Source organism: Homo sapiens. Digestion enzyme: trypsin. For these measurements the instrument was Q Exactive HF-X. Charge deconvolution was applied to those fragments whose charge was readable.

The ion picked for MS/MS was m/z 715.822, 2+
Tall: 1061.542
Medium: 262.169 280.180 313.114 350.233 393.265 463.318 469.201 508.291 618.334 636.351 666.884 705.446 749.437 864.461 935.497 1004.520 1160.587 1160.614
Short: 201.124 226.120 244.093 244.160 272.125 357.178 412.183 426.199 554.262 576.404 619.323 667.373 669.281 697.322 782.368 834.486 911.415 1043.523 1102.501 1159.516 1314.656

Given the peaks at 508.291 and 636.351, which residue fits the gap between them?
Here the gap is 128.060, a match for glutamine (Q) with its residue mass of 128.059.

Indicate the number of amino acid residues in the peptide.
Residue count: 13.

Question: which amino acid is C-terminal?
Lysine (K).

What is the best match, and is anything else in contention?
GDVGS[+79.9663]ADIQDLEK[+4.0251]
Chance of being right: 0.99

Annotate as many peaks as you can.
280.180: y2; 393.265: y3; 508.291: y4; 636.351: y5; 749.437: y6; 864.461: y7; 935.497: y8; 1102.501: y9; 1159.516: y10; 272.125: b3; 262.169: y2-18; 618.334: y5-18; 619.323: y5-17; 1004.520: y9-98; 1061.542: y10-98; 1160.614: y11-98; 469.201: b6-98; 697.322: b8-98; 244.093: QD internal; 357.178: DIQ internal

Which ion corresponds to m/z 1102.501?
Identity of m/z 1102.501: y9 - the last 9 residues (SADIQDLEK), charge 1+.